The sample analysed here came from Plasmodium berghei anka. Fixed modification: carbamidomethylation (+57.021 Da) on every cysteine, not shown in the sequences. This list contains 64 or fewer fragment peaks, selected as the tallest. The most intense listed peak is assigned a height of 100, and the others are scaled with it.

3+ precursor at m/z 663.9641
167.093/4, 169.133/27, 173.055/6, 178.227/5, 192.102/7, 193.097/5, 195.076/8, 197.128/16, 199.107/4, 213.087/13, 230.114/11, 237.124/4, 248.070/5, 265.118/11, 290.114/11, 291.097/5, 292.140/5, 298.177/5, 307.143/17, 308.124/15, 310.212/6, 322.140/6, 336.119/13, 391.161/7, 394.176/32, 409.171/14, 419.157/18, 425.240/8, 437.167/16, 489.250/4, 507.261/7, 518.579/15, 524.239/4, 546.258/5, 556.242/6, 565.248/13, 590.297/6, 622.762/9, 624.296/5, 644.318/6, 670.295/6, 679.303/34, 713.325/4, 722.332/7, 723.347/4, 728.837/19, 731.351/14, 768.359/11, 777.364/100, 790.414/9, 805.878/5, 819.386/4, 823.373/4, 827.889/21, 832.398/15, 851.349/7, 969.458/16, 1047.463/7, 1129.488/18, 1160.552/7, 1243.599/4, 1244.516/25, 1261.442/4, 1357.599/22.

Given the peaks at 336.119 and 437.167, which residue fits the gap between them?
Peak-to-peak difference 101.048; matches threonine (T), residue mass 101.048.

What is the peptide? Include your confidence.
N(+0.98)GYTPVLDCHTSHISCK [secure]

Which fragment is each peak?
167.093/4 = ?, 169.133/27 = internal-PV-CO, 173.055/6 = b2+, 178.227/5 = ?, 192.102/7 = ?, 193.097/5 = ?, 195.076/8 = ?, 197.128/16 = internal-PV, 199.107/4 = internal-TP, 213.087/13 = ?, 230.114/11 = ?, 237.124/4 = internal-YT-CO, 248.070/5 = internal-SC, 265.118/11 = internal-YT, 290.114/11 = y2-NH3+, 291.097/5 = ?, 292.140/5 = ?, 298.177/5 = internal-TPV, 307.143/17 = y2+, 308.124/15 = a3+, 310.212/6 = internal-PVL, 322.140/6 = internal-GYT, 336.119/13 = b3+, 391.161/7 = ?, 394.176/32 = y3+, 409.171/14 = a4+, 419.157/18 = b4-H2O+, 425.240/8 = internal-PVLD, 437.167/16 = b4+, 489.250/4 = y4-H2O+, 507.261/7 = y4+, 518.579/15 = ?, 524.239/4 = ?, 546.258/5 = ?, 556.242/6 = y9-H2O++, 565.248/13 = y9++, 590.297/6 = ?, 622.762/9 = y10++, 624.296/5 = ?, 644.318/6 = y5+, 670.295/6 = y11-H2O++, 679.303/34 = y11++, 713.325/4 = ?, 722.332/7 = internal-PVLDCH, 723.347/4 = internal-PVLDCH iso1, 728.837/19 = y12++, 731.351/14 = y6+, 768.359/11 = y13-H2O++, 777.364/100 = y13++, 790.414/9 = ?, 805.878/5 = ?, 819.386/4 = ?, 823.373/4 = ?, 827.889/21 = y14++, 832.398/15 = y7+, 851.349/7 = ?, 969.458/16 = y8+, 1047.463/7 = ?, 1129.488/18 = y9+, 1160.552/7 = ?, 1243.599/4 = ?, 1244.516/25 = y10+, 1261.442/4 = ?, 1357.599/22 = y11+.

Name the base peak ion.
Identity of m/z 777.364: y13++ - the last 13 residues (PVLDCHTSHISCK), charge 2+.